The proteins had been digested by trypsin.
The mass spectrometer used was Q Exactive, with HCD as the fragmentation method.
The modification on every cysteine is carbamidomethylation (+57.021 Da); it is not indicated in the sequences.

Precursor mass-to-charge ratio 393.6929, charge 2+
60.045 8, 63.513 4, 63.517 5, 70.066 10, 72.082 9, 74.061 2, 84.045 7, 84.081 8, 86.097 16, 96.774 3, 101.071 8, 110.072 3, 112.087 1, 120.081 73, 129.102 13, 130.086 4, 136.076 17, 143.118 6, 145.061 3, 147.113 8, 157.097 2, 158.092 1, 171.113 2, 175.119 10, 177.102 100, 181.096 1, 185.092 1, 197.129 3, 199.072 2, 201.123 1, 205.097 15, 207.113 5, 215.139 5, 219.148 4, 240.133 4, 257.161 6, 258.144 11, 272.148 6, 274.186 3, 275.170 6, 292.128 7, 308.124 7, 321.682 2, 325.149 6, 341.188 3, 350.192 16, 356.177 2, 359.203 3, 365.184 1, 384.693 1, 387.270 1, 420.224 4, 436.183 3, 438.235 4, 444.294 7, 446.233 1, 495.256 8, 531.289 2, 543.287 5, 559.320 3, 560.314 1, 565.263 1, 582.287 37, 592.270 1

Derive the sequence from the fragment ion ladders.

Precursor neutral mass is 785.371 Da (m/z 393.6929, charge state 2+).

The y ions, taken from the C-terminus, build up from water plus a proton (19.018):
y1 147.113: +128.095 = K
y2 275.170: +128.057 = Q
y3 438.235: +163.065 = Y
y4 495.256: +57.021 = G
y5 582.287: +87.031 = S
From the final y ion to the full peptide (MH+): 204.09 = maybe F + G; order not shown

Start at 1.007 (a proton) and follow the b series from the N-terminus:
b2 205.097: +204.090 = maybe F + G; order not shown
b3 292.128: +87.031 = S

What the steps support is {204.090}SGYQK; they leave the rest open.

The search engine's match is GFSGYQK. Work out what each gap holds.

GF weighs 204.090, for the gap of 204.090.
Calculated mass 785.371 Da; observed 785.371 Da.

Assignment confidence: confident
Peaks accounted for:
147.113,y1
275.170,y2
438.235,y3
495.256,y4
582.287,y5
365.184,y6 2+
205.097,b2
292.128,b3
129.102,y1-H2O
130.086,y1-NH3
257.161,y2-H2O
258.144,y2-NH3
420.224,y3-H2O
565.263,y5-NH3
356.177,y6-H2O 2+
177.102,a2
145.061,int SG
308.124,int SGY
436.183,int SGYQ
60.045,immonium S
84.045,immonium Q-NH3
84.081,immonium K-NH3
101.071,immonium Q
120.081,immonium F
136.076,immonium Y